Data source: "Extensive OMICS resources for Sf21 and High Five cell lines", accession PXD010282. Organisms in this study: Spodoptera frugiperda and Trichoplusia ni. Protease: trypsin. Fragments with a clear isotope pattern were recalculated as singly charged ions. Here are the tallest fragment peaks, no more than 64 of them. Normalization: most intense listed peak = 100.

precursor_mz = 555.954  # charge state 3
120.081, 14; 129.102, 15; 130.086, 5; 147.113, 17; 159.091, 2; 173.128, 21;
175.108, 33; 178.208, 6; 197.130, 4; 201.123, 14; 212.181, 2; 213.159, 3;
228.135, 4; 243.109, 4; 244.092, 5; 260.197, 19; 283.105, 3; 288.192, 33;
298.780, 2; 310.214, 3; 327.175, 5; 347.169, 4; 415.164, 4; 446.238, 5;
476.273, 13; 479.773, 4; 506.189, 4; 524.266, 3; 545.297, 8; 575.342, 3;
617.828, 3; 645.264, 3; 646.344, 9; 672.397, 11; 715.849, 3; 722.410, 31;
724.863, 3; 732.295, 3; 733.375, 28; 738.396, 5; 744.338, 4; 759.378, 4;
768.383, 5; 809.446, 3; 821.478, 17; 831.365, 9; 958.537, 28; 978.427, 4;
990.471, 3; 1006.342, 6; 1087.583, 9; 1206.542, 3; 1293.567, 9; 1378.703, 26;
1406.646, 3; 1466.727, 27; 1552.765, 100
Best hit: ISSSGFEHVFVSELK (high, 99%)
Elemental formula: C76H116N18O24
Monoisotopic mass: 1664.8410 Da
Protein: Poly(U)-specific endoribonuclease homolog (LOC113501870, A0A7E5WE66)
Residues: 476-490
Residues whose order the peaks leave open: S12-E13
Annotated peaks:
120.081, 14 immonium F; 129.102, 15 y1-H2O; 130.086, 5 y1-NH3; 147.113, 17 y1; 159.091, 2 ?; 173.128, 21 a2;
175.108, 33 ?; 178.208, 6 ?; 197.130, 4 ?; 201.123, 14 b2; 212.181, 2 ?; 213.159, 3 ?;
228.135, 4 ?; 243.109, 4 ?; 244.092, 5 ?; 260.197, 19 y2; 283.105, 3 ?; 288.192, 33 ?;
298.780, 2 ?; 310.214, 3 ?; 327.175, 5 ?; 347.169, 4 ?; 415.164, 4 ?; 446.238, 5 ?;
476.273, 13 y4; 479.773, 4 y8^2+; 506.189, 4 ?; 524.266, 3 ?; 545.297, 8 ?; 575.342, 3 y5;
617.828, 3 y10^2+; 645.264, 3 ?; 646.344, 9 y11^2+; 672.397, 11 ?; 715.849, 3 ?; 722.410, 31 y6;
724.863, 3 y13-NH3^2+; 732.295, 3 ?; 733.375, 28 y13^2+; 738.396, 5 ?; 744.338, 4 ?; 759.378, 4 ?;
768.383, 5 ?; 809.446, 3 ?; 821.478, 17 y7; 831.365, 9 ?; 958.537, 28 y8; 978.427, 4 ?;
990.471, 3 ?; 1006.342, 6 ?; 1087.583, 9 y9; 1206.542, 3 ?; 1293.567, 9 ?; 1378.703, 26 y12;
1406.646, 3 ?; 1466.727, 27 ?; 1552.765, 100 y14